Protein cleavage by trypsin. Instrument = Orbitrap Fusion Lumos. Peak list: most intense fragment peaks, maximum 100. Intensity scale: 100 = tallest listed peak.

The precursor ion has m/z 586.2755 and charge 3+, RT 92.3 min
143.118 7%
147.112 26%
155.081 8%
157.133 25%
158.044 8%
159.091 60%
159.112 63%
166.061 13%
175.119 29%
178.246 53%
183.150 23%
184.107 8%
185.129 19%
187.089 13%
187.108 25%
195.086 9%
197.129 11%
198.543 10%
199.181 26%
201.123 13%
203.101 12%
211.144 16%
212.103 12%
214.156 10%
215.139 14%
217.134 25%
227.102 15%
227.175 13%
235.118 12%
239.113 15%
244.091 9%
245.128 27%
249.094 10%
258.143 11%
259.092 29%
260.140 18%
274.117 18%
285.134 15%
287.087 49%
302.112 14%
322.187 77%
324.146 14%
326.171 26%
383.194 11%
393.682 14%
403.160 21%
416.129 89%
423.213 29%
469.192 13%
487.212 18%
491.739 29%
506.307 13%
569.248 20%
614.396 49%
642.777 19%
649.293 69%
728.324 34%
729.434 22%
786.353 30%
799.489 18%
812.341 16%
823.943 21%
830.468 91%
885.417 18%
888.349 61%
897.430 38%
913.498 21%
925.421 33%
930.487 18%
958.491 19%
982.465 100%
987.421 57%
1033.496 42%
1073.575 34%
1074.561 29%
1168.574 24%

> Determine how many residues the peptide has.
14 residues long.

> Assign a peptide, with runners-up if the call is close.
SVTWDWPVHPDDFR
Certainty: 99%

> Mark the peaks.
982.465  y8
322.187  y2
649.293  y5
159.112  a2
159.091  Imm-W
786.353  y6
491.739  y8(2+)
175.119  y1
187.108  b2
403.160  int TWD
885.417  y7
393.682  y6(2+)

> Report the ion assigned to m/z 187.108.
m/z 187.108, ion b2, the first 2 residues (SV), charge 1+.